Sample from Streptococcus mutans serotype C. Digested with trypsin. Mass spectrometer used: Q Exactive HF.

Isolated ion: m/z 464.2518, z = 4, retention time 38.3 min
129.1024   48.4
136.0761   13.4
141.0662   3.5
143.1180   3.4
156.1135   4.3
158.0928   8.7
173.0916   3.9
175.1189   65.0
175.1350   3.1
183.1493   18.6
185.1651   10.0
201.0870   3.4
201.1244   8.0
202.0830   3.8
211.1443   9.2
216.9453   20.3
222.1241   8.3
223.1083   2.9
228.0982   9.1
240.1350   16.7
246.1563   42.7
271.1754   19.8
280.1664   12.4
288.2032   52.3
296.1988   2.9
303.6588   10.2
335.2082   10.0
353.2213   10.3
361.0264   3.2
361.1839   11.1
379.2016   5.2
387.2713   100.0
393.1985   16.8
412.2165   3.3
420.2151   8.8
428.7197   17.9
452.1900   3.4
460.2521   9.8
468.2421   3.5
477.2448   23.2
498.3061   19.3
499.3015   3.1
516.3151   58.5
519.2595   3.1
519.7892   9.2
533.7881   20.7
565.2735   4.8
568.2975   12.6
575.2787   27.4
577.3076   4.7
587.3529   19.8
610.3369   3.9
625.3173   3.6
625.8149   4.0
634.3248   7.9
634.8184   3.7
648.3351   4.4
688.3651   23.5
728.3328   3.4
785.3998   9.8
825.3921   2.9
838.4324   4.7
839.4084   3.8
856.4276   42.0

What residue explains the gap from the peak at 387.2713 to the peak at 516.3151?
The gap amounts to 129.0438; the matching residue is glutamate (E) at residue mass 129.0426.

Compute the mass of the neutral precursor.
1852.978 Da; that is (m/z − 1.00728) times 4.

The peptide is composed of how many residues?
16 residues.

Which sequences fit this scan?
1. KYIQDHAPLSNAEVIR (confidence 99%)

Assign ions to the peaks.
175.1189 y1, 288.2032 y2, 387.2713 y3, 516.3151 y4, 587.3529 y5, 648.3351 b5, 785.3998 b6, 393.1985 b6++, 856.4276 b7, 428.7197 b7++, 477.2448 b8++, 533.7881 b9++, 577.3076 b10++, 634.3248 b11++, 158.0928 y1-NH3, 271.1754 y2-NH3, 498.3061 y4-H2O, 839.4084 b7-NH3, 468.2421 b8-H2O++, 568.2975 b10-H2O++, 625.3173 b11-H2O++, 625.8149 b11-NH3++, 173.0916 internal AE-CO, 183.1493 internal PL-CO, 201.0870 internal AE, 201.1244 internal LS, 202.0830 internal SN, 211.1443 internal PL, 412.2165 internal PLSN, 452.1900 internal QDHA, 136.0761 Y immonium

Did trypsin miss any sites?
missed=1; after K1.